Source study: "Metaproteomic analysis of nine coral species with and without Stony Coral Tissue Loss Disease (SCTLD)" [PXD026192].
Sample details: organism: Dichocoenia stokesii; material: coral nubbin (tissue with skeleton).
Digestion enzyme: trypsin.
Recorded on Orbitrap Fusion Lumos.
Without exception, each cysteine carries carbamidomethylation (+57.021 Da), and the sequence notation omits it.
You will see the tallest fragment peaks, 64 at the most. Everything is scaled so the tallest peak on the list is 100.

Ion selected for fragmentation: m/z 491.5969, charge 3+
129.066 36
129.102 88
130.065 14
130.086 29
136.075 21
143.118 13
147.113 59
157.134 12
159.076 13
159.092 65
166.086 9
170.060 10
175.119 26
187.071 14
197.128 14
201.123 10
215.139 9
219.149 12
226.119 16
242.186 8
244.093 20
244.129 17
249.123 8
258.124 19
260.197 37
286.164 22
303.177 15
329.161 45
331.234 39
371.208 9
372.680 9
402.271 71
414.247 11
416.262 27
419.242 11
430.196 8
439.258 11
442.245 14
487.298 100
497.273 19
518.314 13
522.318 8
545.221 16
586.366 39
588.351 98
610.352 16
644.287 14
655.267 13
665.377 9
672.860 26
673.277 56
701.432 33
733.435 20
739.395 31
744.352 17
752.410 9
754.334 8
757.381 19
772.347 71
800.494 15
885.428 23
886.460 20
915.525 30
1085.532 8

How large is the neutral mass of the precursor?
1471.769 Da, obtained as 3 × (m/z − 1.00728).

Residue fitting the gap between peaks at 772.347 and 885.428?
That is a gap of 113.081, so it matches leucine or isoleucine (L/I) (residue mass 113.084).

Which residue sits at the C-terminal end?
Lysine, written K.

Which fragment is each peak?
y1 147.11 | y2 260.20 | y3 331.23 | y4 402.27 | y5 588.35 | y6 701.43 | b7 772.35 | b8 885.43 | y1-H2O 129.10 | y1-NH3 130.09 | y2-H2O 242.19 | y5-NH3++ 286.16 | b7-H2O 754.33 | a7 744.35 | internal WAA 329.16 | internal LWA 371.21 | internal LWAA 442.25 | immonium W 159.09

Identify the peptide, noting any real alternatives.
EANEQISLWAALK
Est. probability: 99%
Alternatives: n/a